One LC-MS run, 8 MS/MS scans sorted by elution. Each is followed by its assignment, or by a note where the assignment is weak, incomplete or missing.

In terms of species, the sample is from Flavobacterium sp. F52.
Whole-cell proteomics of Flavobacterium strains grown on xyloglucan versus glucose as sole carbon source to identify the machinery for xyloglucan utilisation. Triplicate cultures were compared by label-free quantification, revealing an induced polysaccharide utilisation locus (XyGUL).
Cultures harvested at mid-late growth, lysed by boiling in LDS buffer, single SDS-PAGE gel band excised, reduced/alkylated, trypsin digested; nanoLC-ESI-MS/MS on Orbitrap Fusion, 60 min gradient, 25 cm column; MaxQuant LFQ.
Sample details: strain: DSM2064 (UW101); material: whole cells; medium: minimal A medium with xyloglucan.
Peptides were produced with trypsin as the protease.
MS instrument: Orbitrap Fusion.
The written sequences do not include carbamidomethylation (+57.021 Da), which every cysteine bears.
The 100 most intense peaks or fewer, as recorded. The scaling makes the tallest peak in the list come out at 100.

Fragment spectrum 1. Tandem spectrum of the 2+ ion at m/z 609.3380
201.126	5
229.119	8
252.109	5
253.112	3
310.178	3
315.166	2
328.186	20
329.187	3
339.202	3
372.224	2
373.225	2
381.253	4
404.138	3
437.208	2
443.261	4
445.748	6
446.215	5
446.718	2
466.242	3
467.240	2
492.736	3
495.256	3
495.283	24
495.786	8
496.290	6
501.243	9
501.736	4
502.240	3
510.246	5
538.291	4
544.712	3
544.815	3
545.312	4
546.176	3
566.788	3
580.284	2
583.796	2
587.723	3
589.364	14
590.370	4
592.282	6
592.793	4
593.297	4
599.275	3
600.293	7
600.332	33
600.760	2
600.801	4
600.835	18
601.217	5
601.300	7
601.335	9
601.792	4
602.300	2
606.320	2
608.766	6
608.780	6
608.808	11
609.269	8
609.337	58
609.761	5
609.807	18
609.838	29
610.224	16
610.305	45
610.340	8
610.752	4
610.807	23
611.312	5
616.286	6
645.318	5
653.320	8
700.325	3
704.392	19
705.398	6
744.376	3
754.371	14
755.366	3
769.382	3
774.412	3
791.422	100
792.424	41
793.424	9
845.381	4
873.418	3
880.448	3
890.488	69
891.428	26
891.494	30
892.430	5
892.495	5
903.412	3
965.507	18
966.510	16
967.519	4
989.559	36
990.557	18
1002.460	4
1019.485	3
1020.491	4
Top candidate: EVVVSDSNLKK [firm]
Error: -4.0 ppm; Intensity explained: 58%; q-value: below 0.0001
What each peak is: 791.422 y7, 890.488 y8, 609.337 p++, 792.424 y7 M+1, 989.559 y9, 600.332 p-H2O++, 891.494 y8 M+1, 609.838 p++ M+1, 495.283 y9++, 328.186 b3, 704.392 y6, 600.835 p-H2O++ M+1, 990.557 y9 M+1, 589.364 y5, 793.424 y7 M+2, 601.335 p-H2O++ M+2, 610.340 p++ M+2, 229.119 b2, 495.786 y9++ M+1, 705.398 y6 M+1, 496.290 y9++ M+2, 445.748 y8++, 201.126 a2, 892.495 y8 M+2, 590.370 y5 M+1, 544.815 y10++, 329.187 b3 M+1, 404.138 int SDSN, 310.178 b3-H2O, 315.166 int SNL
Likely interfering peptide: NHPVYYAGPAK (2+), giving 252.109 b2, 372.224 y4, 443.261 y5, 606.320 y6, 769.382 y7, 965.507 y9

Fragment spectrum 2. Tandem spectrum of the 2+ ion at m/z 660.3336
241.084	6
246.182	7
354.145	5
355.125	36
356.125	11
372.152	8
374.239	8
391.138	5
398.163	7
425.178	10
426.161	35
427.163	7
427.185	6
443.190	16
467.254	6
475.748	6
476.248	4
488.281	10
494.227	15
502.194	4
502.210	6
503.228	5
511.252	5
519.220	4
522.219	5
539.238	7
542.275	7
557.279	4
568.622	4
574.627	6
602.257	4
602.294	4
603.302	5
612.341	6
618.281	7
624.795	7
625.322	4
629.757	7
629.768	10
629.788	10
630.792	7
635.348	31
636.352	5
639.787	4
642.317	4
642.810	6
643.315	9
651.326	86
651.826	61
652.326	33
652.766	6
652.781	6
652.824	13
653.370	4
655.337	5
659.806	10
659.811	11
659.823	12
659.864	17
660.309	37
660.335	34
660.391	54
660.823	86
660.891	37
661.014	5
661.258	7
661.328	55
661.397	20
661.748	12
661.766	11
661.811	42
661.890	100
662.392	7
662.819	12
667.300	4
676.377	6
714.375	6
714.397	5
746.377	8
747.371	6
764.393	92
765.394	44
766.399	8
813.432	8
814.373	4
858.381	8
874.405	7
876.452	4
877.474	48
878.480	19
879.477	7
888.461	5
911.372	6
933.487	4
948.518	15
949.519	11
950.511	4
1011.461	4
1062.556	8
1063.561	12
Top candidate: QENAIEFNQVK [firm]
Error: +0.7 ppm; Intensity explained: 46%; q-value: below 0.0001
What each peak is: 764.393 y6, 651.326 p-H2O++, 651.826 p-H2O++ M+1, 877.474 y7, 765.394 y6 M+1, 355.125 b3-NH3, 426.161 b4-NH3, 660.335 p++, 652.326 p-H2O++ M+2, 635.348 y5, 878.480 y7 M+1, 443.190 b4, 948.518 y8, 652.824 p-H2O++ M+3, 356.125 b3-NH3 M+1, 949.519 y8 M+1, 488.281 y4, 425.178 b4-H2O, 372.152 b3, 1062.556 y9, 374.239 y3, 766.399 y6 M+2, 746.377 y6-H2O, 246.182 y2, 427.163 b4-NH3 M+1, 539.238 b5-NH3, 879.477 y7 M+2, 747.371 y6-NH3, 241.084 b2-NH3, 354.145 b3-H2O, 636.352 y5 M+1, 519.220 int EFNQ, 814.373 b7-H2O, 667.300 b6-H2O

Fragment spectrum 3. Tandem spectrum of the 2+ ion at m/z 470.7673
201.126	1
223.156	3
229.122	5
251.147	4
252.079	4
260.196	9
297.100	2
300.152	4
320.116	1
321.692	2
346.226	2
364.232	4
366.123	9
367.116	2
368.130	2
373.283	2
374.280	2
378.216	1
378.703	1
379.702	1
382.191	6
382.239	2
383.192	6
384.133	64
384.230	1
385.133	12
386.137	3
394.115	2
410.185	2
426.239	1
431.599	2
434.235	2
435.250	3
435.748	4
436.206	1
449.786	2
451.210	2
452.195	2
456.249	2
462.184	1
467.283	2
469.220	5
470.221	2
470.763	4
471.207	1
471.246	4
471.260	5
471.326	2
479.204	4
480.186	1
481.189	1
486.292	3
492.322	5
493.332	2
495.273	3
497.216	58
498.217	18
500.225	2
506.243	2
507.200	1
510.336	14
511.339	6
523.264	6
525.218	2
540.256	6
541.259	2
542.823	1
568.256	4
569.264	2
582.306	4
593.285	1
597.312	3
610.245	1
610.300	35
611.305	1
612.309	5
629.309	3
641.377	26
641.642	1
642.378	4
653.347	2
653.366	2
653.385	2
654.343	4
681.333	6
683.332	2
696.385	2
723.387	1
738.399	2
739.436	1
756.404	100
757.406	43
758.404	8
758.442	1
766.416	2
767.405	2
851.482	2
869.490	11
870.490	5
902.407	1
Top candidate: AIDMHLLK [firm]
Error: -1.2 ppm; Intensity explained: 69%; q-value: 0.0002
What each peak is: 756.404 y6, 384.133 int DMH, 497.216 int IDMH, 757.406 y6 M+1, 641.377 y5, 498.217 int IDMH M+1, 510.336 y4, 385.133 int DMH M+1, 869.490 y7, 260.196 y2, 758.404 y6 M+2, 382.191 int MHL, 681.333 b6, 540.256 a5, 511.339 y4 M+1, 870.490 y7 M+1, 568.256 b5, 470.763 p++, 364.232 int HLL, 642.378 y5 M+1, 300.152 b3, 386.137 int DMH M+2, 435.250 y7++, 495.273 int MHLL, 373.283 y3, 541.259 a5 M+1, 569.264 b5 M+1, 738.399 y6-H2O, 851.482 y7-H2O, 426.239 y7-H2O++, 378.703 y6++

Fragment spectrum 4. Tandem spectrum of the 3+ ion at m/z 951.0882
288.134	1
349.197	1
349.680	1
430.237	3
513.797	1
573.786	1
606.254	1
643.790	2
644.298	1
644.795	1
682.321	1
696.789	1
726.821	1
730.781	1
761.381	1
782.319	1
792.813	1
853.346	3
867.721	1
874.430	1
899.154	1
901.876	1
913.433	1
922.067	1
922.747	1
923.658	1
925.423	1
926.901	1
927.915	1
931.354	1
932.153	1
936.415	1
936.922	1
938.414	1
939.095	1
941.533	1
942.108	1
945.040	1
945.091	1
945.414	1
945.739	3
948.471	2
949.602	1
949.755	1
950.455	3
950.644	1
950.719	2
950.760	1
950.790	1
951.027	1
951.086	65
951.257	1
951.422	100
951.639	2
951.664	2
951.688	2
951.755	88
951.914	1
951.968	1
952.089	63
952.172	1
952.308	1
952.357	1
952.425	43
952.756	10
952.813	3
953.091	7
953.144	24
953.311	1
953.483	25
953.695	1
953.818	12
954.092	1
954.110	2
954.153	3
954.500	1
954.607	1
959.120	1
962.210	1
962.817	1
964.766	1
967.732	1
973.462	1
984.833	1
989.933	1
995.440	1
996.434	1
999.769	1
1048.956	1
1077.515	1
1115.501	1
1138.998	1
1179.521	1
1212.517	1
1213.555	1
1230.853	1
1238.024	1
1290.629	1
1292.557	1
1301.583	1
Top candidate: SYKDEPAAHWTCDGSPEFTLEPADK [good]
Error: -0.5 ppm; Intensity explained: 35%; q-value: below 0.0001
What each peak is: 951.422 p+++ M+1, 951.086 p+++, 853.346 b15++, 430.237 y4, 643.790 b11++, 867.721 y23+++, 573.786 y10++, 945.091 p-H2O+++, 945.414 p-NH3+++, 1292.557 y23-NH3++, 1179.521 y21++, 644.795 b11++ M+2, 926.901 y16++, 995.440 y17++, 644.298 b11++ M+1, 1290.629 y12, 901.876 b16++

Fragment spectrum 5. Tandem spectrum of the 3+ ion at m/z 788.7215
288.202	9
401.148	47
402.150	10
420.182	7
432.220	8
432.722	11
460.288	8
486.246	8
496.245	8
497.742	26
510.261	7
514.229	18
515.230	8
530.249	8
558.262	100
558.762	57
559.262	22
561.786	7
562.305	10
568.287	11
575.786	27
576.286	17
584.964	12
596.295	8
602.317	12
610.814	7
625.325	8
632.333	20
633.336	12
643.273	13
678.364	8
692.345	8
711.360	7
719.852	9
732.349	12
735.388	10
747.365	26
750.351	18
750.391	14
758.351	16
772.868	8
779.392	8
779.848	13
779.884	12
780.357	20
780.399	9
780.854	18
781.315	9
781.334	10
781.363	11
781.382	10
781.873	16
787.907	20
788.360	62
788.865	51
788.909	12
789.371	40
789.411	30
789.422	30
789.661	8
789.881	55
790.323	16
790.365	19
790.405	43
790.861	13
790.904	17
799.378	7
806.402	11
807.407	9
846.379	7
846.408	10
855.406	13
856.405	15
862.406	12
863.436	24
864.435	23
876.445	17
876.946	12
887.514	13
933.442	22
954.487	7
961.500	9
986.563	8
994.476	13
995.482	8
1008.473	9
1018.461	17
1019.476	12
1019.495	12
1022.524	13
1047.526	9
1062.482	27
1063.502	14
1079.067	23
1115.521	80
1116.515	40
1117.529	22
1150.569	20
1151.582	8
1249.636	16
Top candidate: EIQHNQLMVGVPYGEVMTYR [good]
Error: +1.0 ppm; Intensity explained: 32%; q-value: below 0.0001
What each peak is: 558.262 y9++, 1115.521 y9, 558.762 y9++ M+1, 1116.515 y9 M+1, 575.786 b10++, 497.742 b8++, 863.436 b7, 864.435 b7 M+1, 559.262 y9++ M+2, 1150.569 b10, 750.351 b6, 576.286 b10++ M+1, 1018.461 y8, 1249.636 b11, 855.406 y7, 994.476 b8, 732.349 b6-H2O, 846.408 b7-NH3, 432.220 b7++, 625.325 b11++, 995.482 b8 M+1, 1151.582 b10 M+1

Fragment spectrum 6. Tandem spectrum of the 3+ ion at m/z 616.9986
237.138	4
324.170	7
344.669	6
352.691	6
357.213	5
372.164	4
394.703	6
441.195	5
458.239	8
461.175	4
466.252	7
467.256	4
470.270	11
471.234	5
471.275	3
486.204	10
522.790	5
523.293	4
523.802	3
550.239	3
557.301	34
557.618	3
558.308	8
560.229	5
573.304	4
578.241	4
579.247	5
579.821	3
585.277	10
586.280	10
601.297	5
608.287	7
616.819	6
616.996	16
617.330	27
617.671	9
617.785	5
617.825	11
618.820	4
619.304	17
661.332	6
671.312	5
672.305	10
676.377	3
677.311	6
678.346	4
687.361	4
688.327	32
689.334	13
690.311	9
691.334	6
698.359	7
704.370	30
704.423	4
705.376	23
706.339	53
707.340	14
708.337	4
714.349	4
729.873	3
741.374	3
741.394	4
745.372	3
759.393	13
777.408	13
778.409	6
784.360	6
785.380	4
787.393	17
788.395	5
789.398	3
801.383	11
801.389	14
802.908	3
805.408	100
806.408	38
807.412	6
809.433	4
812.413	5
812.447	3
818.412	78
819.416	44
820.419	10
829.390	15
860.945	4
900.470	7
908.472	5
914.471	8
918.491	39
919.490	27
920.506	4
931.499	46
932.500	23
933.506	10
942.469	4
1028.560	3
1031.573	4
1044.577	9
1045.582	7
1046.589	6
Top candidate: KVEDFSVLLNFSHVSK [firm]
Error: -2.3 ppm; Intensity explained: 75%; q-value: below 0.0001
What each peak is: 805.408 b7, 818.412 y7, 706.339 b6, 931.499 y8, 819.416 y7 M+1, 918.491 b8, 806.408 b7 M+1, 557.301 y5, 688.327 b6-H2O, 704.370 y6, 919.490 b8 M+1, 617.330 p+++ M+1, 932.500 y8 M+1, 705.376 y6 M+1, 787.393 b7-H2O, 619.304 b5, 616.996 p+++, 801.389 y7-NH3, 707.340 b6 M+1, 777.408 a7, 689.334 b6-H2O M+1, 470.270 y4, 820.419 y7 M+2, 486.204 int NFSH, 933.506 y8 M+2, 1044.577 y9, 914.471 y8-NH3, 558.308 y5 M+1, 466.252 y8++, 900.470 b8-H2O, 1045.582 y9 M+1, 807.412 b7 M+2, 344.669 b6-H2O++, 352.691 y6++, 1046.589 y9 M+2, 778.409 a7 M+1, 471.234 int FSHV, 788.395 b7-H2O M+1, 601.297 b5-H2O, 357.213 b3, 522.790 y9++, 678.346 a6, 860.945 y15++, 708.337 b6 M+2, 372.164 int FSH, 523.293 y9++ M+1, 1031.573 b9, 471.275 y4 M+1, 789.398 b7-H2O M+2

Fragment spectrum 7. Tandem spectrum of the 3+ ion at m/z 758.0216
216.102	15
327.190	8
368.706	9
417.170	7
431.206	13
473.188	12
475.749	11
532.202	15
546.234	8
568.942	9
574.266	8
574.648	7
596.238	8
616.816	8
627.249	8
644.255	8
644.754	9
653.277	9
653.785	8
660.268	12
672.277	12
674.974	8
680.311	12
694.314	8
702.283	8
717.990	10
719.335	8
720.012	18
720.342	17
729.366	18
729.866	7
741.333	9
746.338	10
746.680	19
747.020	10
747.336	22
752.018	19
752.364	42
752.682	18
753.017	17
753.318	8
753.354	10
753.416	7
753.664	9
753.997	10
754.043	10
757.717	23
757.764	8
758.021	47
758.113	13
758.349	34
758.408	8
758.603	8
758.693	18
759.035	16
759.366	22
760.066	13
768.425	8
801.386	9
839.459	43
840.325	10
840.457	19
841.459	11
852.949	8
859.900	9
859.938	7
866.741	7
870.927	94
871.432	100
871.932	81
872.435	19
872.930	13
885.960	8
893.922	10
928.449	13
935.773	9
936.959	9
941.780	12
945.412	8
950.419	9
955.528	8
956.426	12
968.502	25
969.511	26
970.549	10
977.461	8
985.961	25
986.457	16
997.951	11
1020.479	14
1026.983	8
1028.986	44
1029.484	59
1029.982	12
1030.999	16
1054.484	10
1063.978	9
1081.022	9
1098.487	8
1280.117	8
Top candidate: NTSNDPWFDNLEAEIEIHK [good]
Error: -0.6 ppm; Intensity explained: 50%; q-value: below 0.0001
What each peak is: 871.432 y14++ M+1, 870.927 y14++, 871.932 y14++ M+2, 1029.484 y17++ M+1, 758.021 p+++, 1028.986 y17++, 839.459 y7, 758.349 p+++ M+1, 969.511 y8 M+1, 968.502 y8, 752.018 p-H2O+++, 872.435 y14++ M+3, 840.457 y7 M+1, 720.012 y18+++, 729.366 y12++, 720.342 y18+++ M+1, 216.102 b2, 532.202 b5, 1020.479 y17-NH3++, 431.206 int PWF, 928.449 y15++, 1029.982 y17++ M+2, 475.749 y8-H2O++, 841.459 y7 M+2, 1054.484 b18-H2O++, 768.425 y6, 546.234 int DPWF, 417.170 b4, 729.866 y12++ M+1

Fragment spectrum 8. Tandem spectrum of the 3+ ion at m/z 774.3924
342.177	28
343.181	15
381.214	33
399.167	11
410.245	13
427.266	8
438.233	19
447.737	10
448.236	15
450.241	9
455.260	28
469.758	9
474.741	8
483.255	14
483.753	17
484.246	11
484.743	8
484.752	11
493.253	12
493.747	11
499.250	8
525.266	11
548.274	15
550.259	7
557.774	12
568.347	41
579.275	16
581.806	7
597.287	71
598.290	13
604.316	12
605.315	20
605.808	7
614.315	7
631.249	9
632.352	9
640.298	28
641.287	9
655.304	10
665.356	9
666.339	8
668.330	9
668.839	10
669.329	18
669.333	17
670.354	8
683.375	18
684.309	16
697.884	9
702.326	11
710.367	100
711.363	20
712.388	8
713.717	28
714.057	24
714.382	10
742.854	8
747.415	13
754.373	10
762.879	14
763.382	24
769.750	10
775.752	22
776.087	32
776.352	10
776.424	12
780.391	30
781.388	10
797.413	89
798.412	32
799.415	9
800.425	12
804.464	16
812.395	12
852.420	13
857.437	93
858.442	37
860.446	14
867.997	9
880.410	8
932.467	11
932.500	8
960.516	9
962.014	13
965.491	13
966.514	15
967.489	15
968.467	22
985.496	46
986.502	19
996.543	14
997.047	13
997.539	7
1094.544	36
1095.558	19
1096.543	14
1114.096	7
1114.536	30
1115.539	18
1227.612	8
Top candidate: IGGNIIDNPAELEQFITDFSK [tentative]; else IGGNIIDNPAELEQFLTDFSK [tentative]
What each peak is (first sequence): 710.367 y6, 857.437 y7, 797.413 b8, 597.287 y5, 985.496 y8, 568.347 b6, 858.442 y7 M+1, 1094.544 b11, 381.214 y3, 798.412 b8 M+1, 780.391 b8-NH3, 1114.536 y9, 342.177 b4, 455.260 b5, 763.382 y13++ M+1, 968.467 y8-NH3, 605.315 y10-H2O++, 438.233 b5-NH3, 986.502 y8 M+1, 683.375 b7, 1115.539 y9 M+1, 579.275 y5-H2O, 343.181 b4 M+1, 967.489 y8-H2O, 762.879 y13++, 1096.543 y9-H2O, 965.491 b10, 598.290 y5 M+1, 493.253 y8++, 557.774 y9++, 484.246 y8-H2O++, 484.752 y8-H2O++ M+1, 754.373 y13-NH3++, 781.388 b8-NH3 M+1, 665.356 b7-H2O, 799.415 b8 M+2, 666.339 b7-NH3, 427.266 a5, 1227.612 y10, 605.808 y10-NH3++, 614.315 y10++